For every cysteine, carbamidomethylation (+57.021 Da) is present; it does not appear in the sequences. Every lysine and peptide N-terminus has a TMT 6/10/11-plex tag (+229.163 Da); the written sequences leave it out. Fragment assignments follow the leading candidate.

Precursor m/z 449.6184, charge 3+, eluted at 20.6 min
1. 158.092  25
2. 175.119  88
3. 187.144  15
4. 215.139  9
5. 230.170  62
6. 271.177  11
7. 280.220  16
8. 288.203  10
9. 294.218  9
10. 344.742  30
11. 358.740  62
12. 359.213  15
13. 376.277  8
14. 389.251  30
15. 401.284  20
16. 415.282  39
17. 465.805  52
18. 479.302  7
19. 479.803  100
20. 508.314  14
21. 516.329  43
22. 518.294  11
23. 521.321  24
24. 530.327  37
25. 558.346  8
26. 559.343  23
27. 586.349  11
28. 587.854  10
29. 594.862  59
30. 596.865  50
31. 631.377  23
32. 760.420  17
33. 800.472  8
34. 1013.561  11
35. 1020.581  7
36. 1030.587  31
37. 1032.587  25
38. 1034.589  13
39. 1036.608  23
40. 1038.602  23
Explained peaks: 175.119: y1 | 288.203: y2 | 389.251: y3 | 518.294: y4 | 631.377: y5 | 760.420: y6 | 294.218: b1++ | 358.740: b2++ | 415.282: b3++ | 479.803: b4++ | 530.327: b5++ | 158.092: y1-NH3 | 271.177: y2-NH3 | 521.321: b5-H2O++ | 187.144: internal-TL-CO | 215.139: internal-TL | 230.170: whole tag
Proposed peptide: KELETLR (confident)
Mods: only the fixed ones
Formula: C54[13C]8H109N13[15N]2O17
Precursor mass error: -0.1 ppm
Backbone bonds with an ion: 6 of 6
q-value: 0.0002
Order not fixed by the main ion series: none

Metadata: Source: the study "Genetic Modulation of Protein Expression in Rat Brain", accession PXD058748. The sample derives from Rattus norvegicus. Sample details: material: whole brain. enzyme=trypsin. Instrument: Orbitrap Fusion, HCD.